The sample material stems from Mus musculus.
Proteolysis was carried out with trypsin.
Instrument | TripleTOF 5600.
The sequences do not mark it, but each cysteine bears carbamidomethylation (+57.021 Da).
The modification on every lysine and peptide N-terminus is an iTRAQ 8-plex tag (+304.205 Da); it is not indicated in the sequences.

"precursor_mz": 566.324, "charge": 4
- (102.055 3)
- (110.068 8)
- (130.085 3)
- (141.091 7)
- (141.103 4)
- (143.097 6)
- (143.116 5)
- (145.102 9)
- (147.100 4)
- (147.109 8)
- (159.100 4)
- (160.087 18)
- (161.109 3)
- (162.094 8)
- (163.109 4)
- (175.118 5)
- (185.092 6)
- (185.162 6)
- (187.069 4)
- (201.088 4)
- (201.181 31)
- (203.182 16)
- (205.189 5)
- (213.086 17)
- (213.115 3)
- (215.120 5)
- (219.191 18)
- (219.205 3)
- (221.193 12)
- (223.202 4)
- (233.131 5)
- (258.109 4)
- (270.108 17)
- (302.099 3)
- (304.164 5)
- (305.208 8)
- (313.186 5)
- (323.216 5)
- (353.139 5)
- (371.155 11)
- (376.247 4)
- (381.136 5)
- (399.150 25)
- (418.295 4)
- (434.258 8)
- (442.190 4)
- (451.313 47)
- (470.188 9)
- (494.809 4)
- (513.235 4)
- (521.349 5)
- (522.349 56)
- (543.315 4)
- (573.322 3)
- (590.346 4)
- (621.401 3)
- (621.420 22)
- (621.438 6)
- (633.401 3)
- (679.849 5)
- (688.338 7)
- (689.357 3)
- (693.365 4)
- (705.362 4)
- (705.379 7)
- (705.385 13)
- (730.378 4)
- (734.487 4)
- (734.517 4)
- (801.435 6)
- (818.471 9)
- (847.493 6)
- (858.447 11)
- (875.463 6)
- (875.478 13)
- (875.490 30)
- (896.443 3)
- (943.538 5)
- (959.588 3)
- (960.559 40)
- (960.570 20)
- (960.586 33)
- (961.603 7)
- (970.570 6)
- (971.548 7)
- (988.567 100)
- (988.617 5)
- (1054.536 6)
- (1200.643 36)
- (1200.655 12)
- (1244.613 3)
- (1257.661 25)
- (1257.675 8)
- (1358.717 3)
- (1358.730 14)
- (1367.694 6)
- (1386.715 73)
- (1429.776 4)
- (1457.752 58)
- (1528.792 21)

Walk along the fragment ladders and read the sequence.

Charge 4+ and m/z 566.324 put the neutral mass of the precursor at 2261.267 Da.

From a start of water plus a proton (19.018), the y ions read from the C-terminal end:
y1 451.313: +432.295 = K(+304.21)
y2 522.349: +71.036 = A
y3 621.420: +99.071 = V
y4 734.517: +113.097 = L/I
Going from the last y ion to the whole peptide (MH+): 1527.76 = an unassigned stretch

b series, read from the N-terminus, beginning at a proton (1.007):
b1 434.258: +433.251 = E with the terminal +304.21
b2 590.346: +156.088 = R
b3 705.385: +115.039 = D
b4 818.471: +113.086 = L/I
b5 875.490: +57.019 = G
b6 988.567: +113.077 = L/I
b8 1200.655: +212.088 = tentatively D + P, order unknown
b9 1257.675: +57.020 = G
b10 1386.715: +129.040 = E
b11 1457.752: +71.037 = A
b12 1528.792: +71.040 = A

Together the steps give ERDLGL<gap 212.088>GEAALVAK, with each open stretch written as its mass. Read L as L or I.

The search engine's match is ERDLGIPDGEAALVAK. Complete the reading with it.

212.088 = PD (calculated 212.080)
Calculated mass 2261.284 Da; observed 2261.267 Da.

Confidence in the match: 99%
Ions assigned: 451.313: y1, 522.349: y2, 621.420: y3, 734.517: y4, 434.258: b1, 590.346: b2, 705.385: b3, 818.471: b4, 875.490: b5, 988.567: b6, 543.315: b7^2, 1200.655: b8, 1257.675: b9, 1386.715: b10, 1457.752: b11, 1528.792: b12, 988.617: y7-NH3, 494.809: y7-NH3^2, 573.322: b2-NH3, 801.435: b4-NH3, 858.447: b5-NH3, 970.570: b6-H2O, 971.548: b6-NH3, 847.493: a5, 1358.717: a10, 185.092: internal-PD-CO, 201.088: internal-EA, 213.086: internal-PD, 258.109: internal-GEA, 270.108: internal-PDG, 302.099: internal-DGE, 399.150: internal-PDGE, 470.188: internal-PDGEA, 102.055: immonium E